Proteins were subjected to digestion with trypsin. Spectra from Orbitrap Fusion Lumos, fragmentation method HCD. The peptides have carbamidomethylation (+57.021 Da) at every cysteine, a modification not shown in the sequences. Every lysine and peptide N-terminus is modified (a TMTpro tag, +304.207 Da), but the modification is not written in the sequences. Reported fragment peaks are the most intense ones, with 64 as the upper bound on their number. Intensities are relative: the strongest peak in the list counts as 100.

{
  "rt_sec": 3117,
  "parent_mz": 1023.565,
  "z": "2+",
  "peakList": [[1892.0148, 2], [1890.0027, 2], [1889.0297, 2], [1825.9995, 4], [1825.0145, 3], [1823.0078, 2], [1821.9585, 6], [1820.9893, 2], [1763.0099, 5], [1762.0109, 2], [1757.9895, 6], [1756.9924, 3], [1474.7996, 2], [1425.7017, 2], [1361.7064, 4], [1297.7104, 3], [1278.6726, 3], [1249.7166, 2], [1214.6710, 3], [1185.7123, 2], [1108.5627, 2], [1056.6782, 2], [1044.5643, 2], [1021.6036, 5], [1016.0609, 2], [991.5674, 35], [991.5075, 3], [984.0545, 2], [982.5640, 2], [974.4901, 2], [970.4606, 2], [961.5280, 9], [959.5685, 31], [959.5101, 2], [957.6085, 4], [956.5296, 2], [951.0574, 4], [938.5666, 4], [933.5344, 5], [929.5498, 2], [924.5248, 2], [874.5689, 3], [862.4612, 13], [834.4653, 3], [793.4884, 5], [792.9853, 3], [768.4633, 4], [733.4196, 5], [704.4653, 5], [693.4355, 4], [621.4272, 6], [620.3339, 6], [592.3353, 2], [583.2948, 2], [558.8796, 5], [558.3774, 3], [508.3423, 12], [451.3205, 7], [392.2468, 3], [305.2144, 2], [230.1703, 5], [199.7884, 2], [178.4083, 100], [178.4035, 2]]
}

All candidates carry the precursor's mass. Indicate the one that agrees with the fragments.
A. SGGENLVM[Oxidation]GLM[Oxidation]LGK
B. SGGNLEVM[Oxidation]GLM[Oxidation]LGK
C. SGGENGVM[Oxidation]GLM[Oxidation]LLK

Answer: B

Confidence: confident
Peak labels:
parent-64^2: 991.5674
b6: 862.4612
y2: 508.3423
b7: 961.5280
y1: 451.3205
y3: 621.4272
b4: 620.3339
b5: 733.4196
a7: 933.5344
y7-64: 1021.6036
y4-64: 704.4653
b11-64: 1361.7064
y4: 768.4633
y6: 938.5666
y6-64: 874.5689
b1: 392.2468
b10-64: 1214.6710
a6: 834.4653
b10: 1278.6726
intact tag: 305.2144
b11: 1425.7017
b8: 1108.5627
b12-64: 1474.7996
b8-64: 1044.5643
a4: 592.3353
y9-64: 1249.7166